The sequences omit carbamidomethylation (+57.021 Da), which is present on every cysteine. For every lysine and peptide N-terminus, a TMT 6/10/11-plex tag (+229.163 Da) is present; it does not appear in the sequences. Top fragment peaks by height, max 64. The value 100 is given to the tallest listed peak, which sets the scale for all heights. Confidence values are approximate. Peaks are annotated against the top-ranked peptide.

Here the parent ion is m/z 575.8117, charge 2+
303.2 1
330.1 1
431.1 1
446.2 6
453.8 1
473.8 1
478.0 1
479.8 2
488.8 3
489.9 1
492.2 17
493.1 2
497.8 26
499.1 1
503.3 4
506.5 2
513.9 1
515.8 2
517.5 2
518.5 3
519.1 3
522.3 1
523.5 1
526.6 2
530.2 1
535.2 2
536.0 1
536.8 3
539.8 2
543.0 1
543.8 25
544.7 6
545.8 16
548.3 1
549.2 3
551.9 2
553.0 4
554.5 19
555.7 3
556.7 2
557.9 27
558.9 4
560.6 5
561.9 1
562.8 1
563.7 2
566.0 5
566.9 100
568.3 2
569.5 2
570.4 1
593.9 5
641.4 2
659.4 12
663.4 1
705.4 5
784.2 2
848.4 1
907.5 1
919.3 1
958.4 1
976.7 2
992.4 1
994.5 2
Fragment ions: 446.2: y4; 659.4: y6; 492.2: b2; 549.2: b3; 705.4: b4; 566.9: precursor-H2O++; 493.1: b2 isotope
Peptide candidates:
#1 FDGRPSSR, 80%
Neutral mass: 1149.609 Da

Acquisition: This sample is of Homo sapiens origin. Sample conditions: fraction: 18. The proteins had been digested by trypsin. Which instrument and fragmentation? Orbitrap Fusion Lumos and CID. Expect fragment mass errors of up to 0.5 m/z.